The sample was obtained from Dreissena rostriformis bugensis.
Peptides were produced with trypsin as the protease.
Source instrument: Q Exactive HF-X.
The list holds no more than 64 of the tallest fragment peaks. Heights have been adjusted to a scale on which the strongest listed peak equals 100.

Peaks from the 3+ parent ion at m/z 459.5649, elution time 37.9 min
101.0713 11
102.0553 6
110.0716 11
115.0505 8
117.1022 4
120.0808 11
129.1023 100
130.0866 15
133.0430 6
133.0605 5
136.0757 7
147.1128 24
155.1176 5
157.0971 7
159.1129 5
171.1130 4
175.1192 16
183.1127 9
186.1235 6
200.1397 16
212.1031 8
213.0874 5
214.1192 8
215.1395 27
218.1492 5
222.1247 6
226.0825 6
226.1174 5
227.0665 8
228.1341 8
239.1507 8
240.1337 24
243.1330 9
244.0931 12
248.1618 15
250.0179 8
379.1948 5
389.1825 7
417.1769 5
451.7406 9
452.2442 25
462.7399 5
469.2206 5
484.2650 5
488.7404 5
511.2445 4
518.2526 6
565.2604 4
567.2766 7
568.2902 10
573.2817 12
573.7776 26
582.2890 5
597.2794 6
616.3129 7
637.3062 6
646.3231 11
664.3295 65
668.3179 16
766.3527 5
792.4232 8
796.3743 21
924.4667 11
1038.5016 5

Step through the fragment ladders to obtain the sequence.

Charge 3+ and m/z 459.5649 put the neutral mass of the precursor at 1375.673 Da.

The y ladder begins at 19.018 (water plus a proton) and is read from the C-terminus:
y1 147.1128: +128.0950 = K
y2 248.1618: +101.0490 = T
y4 452.2442: +204.0824 = a gap that may be F + G (this step gives no order)
y5 567.2766: +115.0324 = D
y6 664.3295: +97.0529 = P
y7 792.4232: +128.0937 = K
From the last y ion to the intact peptide (MH+): 584.26 = an unassigned stretch

b-ion series, N-terminus onward, starting at 1.007 (a proton):
b? 115.0505: +114.0432 = maybe N, or G + G
b? 214.1192: +99.0687 = V

Given the precursor mass, the b ion at 214.1192 and the y ion at 792.4232 break bonds that are 371.15 apart: an unassigned stretch

These steps get as far as [gap 114.0432]V[gap 371.15]KPD[gap 204.0824]TK, leaving the gaps open.

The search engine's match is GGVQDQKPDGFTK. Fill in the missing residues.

114.0432: GG, 114.043 by calculation
371.15: QDQ, 371.144 by calculation
204.0824: GF, 204.090 by calculation
The whole peptide comes to 1375.673 Da, against 1375.673 measured.

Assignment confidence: 0.99
Fragment annotation:
101.0713  immonium Q
115.0505  b2
120.0808  immonium F
129.1023  y1-H2O
130.0866  y1-NH3
147.1128  y1
186.1235  a3
214.1192  b3
248.1618  y2
417.1769  PDGF internal
451.7406  y8-H2O++
452.2442  y4
518.2526  y9++
565.2604  b11++
567.2766  y5
573.2817  y10-H2O++
573.7776  y10-NH3++
582.2890  y10++
646.3231  y6-H2O
664.3295  y6
792.4232  y7
Probable co-eluting peptide: LEPNKQAQMYR [z=3] - y1 175.1192, b2 243.1330, y3 469.2206, y4 597.2794, y5 668.3179, y6 796.3743, y7 924.4667